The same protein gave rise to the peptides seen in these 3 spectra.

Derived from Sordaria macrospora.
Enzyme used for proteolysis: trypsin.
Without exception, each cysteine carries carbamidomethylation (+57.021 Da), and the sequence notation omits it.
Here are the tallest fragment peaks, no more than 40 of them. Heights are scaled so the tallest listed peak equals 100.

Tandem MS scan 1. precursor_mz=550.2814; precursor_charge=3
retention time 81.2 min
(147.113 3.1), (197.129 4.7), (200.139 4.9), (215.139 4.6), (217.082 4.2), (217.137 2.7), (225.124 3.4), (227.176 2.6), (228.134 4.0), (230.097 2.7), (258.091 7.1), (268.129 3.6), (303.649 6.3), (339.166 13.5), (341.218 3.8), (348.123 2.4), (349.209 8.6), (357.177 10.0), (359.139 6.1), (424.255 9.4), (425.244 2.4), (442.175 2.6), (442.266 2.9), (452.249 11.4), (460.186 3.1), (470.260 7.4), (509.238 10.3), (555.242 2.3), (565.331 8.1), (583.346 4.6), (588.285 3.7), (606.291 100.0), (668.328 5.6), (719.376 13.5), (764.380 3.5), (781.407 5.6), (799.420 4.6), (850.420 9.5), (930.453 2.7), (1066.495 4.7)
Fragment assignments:
m/z 147.113: y1
m/z 200.139: int. LN-CO
m/z 215.139: a2
m/z 217.082: int. SE
m/z 225.124: b2-H2O
m/z 227.176: int. IL
m/z 228.134: int. LN
m/z 230.097: int. PC-CO
m/z 258.091: int. PC
m/z 303.649: y5++
m/z 339.166: b3-H2O
m/z 341.218: int. LNI
m/z 348.123: int. SEM
m/z 349.209: y3
m/z 357.177: b3
m/z 359.139: int. PCT
m/z 442.266: a4
m/z 452.249: b4-H2O
m/z 460.186: int. PCTT
m/z 470.260: b4
m/z 509.238: y4
m/z 565.331: b5-H2O
m/z 583.346: b5
m/z 588.285: y5-H2O
m/z 606.291: y5
m/z 719.376: y6
m/z 781.407: b7-H2O
m/z 799.420: b7
m/z 850.420: y7
m/z 930.453: b8
m/z 1066.495: y9
Candidates:
- ELNILSEMLPCTTK (prob. 99%)

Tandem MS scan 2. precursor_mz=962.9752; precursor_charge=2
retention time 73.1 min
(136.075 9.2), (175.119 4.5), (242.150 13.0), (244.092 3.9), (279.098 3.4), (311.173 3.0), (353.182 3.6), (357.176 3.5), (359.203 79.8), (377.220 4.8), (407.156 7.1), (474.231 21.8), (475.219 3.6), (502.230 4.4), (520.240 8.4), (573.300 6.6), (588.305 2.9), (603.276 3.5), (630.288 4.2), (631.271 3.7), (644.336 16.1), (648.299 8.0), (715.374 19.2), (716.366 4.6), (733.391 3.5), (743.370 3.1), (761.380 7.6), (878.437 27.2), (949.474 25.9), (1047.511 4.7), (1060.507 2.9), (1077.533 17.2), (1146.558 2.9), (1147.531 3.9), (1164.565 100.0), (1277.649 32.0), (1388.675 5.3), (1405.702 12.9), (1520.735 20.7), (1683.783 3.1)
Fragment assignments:
m/z 136.075: immonium Y
m/z 175.119: y1
m/z 242.150: b3
m/z 244.092: int. DQ
m/z 279.098: int. YD
m/z 357.176: int. DQI
m/z 359.203: y3
m/z 407.156: int. YDQ
m/z 474.231: y4
m/z 502.230: b5-H2O
m/z 520.240: b5
m/z 573.300: y5
m/z 630.288: b6-H2O
m/z 631.271: b6-NH3
m/z 644.336: y6
m/z 648.299: b6
m/z 715.374: y7
m/z 733.391: a7
m/z 743.370: b7-H2O
m/z 761.380: b7
m/z 878.437: y8
m/z 949.474: y9
m/z 1047.511: b10
m/z 1060.507: y10-NH3
m/z 1077.533: y10
m/z 1146.558: y11-H2O
m/z 1147.531: y11-NH3
m/z 1164.565: y11
m/z 1277.649: y12
m/z 1388.675: y13-NH3
m/z 1405.702: y13
m/z 1520.735: y14
m/z 1683.783: y15
Candidates:
- AGLYDQISQAYAAVDPSR (prob. 99%)

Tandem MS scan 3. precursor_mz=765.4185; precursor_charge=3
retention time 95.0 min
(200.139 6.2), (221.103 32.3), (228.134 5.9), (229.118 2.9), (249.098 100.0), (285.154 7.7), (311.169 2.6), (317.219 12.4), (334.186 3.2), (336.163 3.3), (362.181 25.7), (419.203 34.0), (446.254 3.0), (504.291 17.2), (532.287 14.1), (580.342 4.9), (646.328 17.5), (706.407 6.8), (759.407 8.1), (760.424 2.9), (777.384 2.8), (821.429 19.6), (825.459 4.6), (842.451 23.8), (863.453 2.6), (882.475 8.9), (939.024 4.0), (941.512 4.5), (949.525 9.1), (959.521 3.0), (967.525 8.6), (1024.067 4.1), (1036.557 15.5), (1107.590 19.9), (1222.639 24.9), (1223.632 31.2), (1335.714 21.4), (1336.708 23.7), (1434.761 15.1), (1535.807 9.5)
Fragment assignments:
m/z 200.139: int. IN-CO
m/z 221.103: a2
m/z 228.134: int. IN
m/z 229.118: int. ID
m/z 249.098: b2
m/z 285.154: int. GIN
m/z 317.219: y3
m/z 334.186: a3
m/z 362.181: b3
m/z 419.203: b4
m/z 446.254: y4
m/z 504.291: a5
m/z 532.287: b5
m/z 646.328: b6
m/z 706.407: y6
m/z 759.407: b7
m/z 821.429: y7
m/z 842.451: b8-H2O
m/z 941.512: b9-H2O
m/z 949.525: y8
m/z 959.521: b9
m/z 1036.557: y9
m/z 1107.590: y10
m/z 1222.639: y11
m/z 1223.632: y11 iso1
m/z 1335.714: y12
m/z 1336.708: y12 iso1
m/z 1434.761: y13
m/z 1535.807: y14
Candidates:
- [Gln->pyro-Glu]-QHLGINLTVIDASKDFLEGLK (prob. 99%)

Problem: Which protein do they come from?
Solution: GMP synthase [glutamine-hydrolyzing] (SMACR_09163, A0A8S8ZY63).

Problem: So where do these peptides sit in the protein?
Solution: ELNILSEMLPCTTK (36-49), QHLGINLTVIDASKDFLEGLK (284-304), AGLYDQISQAYAAVDPSR (456-473).

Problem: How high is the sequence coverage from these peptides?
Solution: Together they cover 53 out of 543 residues (10%).